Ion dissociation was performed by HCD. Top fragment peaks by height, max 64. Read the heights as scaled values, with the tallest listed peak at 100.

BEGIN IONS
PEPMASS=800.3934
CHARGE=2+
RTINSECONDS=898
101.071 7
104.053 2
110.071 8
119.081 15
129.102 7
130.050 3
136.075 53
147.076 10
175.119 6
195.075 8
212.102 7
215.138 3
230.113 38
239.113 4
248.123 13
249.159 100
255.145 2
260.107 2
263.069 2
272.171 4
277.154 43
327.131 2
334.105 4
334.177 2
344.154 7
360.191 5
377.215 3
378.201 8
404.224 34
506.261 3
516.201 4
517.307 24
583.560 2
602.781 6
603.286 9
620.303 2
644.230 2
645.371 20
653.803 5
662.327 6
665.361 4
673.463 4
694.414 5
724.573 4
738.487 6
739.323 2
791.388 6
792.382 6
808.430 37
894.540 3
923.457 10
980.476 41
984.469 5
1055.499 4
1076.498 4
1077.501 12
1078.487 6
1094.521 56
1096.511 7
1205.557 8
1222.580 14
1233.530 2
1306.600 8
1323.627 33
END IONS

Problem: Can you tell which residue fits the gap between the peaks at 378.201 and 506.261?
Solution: They sit 128.060 apart, and that matches glutamine (Q) (residue mass 128.059).

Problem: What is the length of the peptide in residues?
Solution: Its length is 13 residues.

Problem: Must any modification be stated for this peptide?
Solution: Modifications to report: none.

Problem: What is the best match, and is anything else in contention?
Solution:
1) YITQNGDYQLRTQ: 0.99

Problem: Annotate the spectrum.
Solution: imm Q at 101.071 | y1-NH3 at 130.050 | imm Y at 136.075 | y1 at 147.076 | int(IT) at 215.138 | y2-H2O at 230.113 | y2 at 248.123 | a2 at 249.159 | b2 at 277.154 | int(TQN) at 344.154 | b3-H2O at 360.191 | b3 at 378.201 | y3 at 404.224 | b4 at 506.261 | y4 at 517.307 | b5 at 620.303 | y5 at 645.371 | y11-NH3++ at 653.803 | p-H2O++ at 791.388 | y6 at 808.430 | y7 at 923.457 | y8 at 980.476 | y9-NH3 at 1077.501 | y9 at 1094.521 | y10-NH3 at 1205.557 | y10 at 1222.580 | y11-NH3 at 1306.600 | y11 at 1323.627

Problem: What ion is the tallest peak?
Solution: At m/z 249.159 the ion is a2, which denotes the first 2 residues (YI), charge 1+, minus CO.

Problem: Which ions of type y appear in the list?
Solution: y1, y2, y3, y4, y5, y6, y7, y8, y9, y10 and y11.

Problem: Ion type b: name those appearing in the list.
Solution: b2, b3, b4 and b5.

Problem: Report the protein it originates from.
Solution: AP-1 complex subunit mu-1 (AP1M1, Q9BXS5), residues 411 to 423.